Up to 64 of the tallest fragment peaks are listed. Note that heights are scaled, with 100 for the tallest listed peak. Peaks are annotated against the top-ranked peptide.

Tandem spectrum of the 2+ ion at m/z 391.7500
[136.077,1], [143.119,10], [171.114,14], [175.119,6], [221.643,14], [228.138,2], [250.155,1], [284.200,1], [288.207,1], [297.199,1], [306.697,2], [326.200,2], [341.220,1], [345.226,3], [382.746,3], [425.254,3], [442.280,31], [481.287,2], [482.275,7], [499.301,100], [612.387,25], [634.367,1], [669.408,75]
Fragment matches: {"175.119": "y1 +R", "288.207": "y2 +I", "345.226": "y3 +G", "442.280": "y4 +P", "221.643": "y4²⁺", "499.301": "y5 +G", "250.155": "y5²⁺", "612.387": "y6 +I", "306.697": "y6²⁺", "669.408": "y7 +G", "171.114": "b2 +LG", "284.200": "b3 +I", "341.220": "b4 +G", "425.254": "y4-NH3", "482.275": "y5-NH3", "143.119": "a2", "382.746": "precursor-H2O²⁺", "228.138": "internal GIG"}
Candidates:
  LGIGPGIR, probability 99%
Elemental formula: C35H63N11O9 | Precursor error: +5.6 ppm | Share of listed intensity explained: 98% | Cleavages seen: 7 of 7

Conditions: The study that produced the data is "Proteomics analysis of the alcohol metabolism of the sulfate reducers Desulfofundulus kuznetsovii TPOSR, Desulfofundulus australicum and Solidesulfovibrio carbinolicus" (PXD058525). The proteins underwent trypsin digestion. The spectra come from Orbitrap Exploris 480, and fragmentation was by HCD.